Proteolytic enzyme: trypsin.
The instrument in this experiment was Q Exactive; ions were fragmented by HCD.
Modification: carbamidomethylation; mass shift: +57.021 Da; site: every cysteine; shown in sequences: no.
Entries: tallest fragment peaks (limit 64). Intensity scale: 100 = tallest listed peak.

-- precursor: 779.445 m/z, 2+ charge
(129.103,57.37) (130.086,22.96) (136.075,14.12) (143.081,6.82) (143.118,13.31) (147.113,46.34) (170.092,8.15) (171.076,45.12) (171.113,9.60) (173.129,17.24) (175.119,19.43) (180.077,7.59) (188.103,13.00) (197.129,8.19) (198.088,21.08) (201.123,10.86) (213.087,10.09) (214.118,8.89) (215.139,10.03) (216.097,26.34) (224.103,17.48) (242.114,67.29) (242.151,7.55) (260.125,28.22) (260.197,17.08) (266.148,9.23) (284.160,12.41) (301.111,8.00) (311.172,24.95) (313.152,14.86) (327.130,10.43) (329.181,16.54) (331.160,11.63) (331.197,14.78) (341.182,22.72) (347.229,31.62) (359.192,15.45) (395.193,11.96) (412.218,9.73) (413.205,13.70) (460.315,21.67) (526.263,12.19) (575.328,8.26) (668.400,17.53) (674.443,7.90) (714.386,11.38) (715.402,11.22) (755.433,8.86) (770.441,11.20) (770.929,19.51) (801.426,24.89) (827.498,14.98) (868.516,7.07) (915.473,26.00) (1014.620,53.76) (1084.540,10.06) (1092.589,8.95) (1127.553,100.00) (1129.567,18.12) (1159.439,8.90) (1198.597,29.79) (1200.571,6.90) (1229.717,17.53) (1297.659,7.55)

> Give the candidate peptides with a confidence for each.
QSITNPDKTIISIK, 0.99

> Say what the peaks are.
y1 = 147.113, y2 = 260.197, y3 = 347.229, y4 = 460.315, y6 = 674.443, y9 = 1014.620, y11 = 1229.717, b2 = 216.097, b3 = 329.181, y1-H2O = 129.103, y1-NH3 = 130.086, b2-H2O = 198.088, b3-H2O = 311.172, b4-H2O = 412.218, b4-NH3 = 413.205, b5-H2O = 526.263, a2 = 188.103, prec-H2O 2+ = 770.441, prec-NH3 2+ = 770.929, internal-TNP = 313.152, internal-NPD = 327.130, internal-PDK = 341.182, internal-PDKTII = 668.400

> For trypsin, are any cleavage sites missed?
1 altogether: after K8.

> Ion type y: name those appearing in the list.
y1, y2, y3, y4, y6, y9 and y11.

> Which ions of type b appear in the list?
b2 and b3.

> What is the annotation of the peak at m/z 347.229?
For m/z 347.229, the assignment is y3: the last 3 residues (SIK), charge 1+.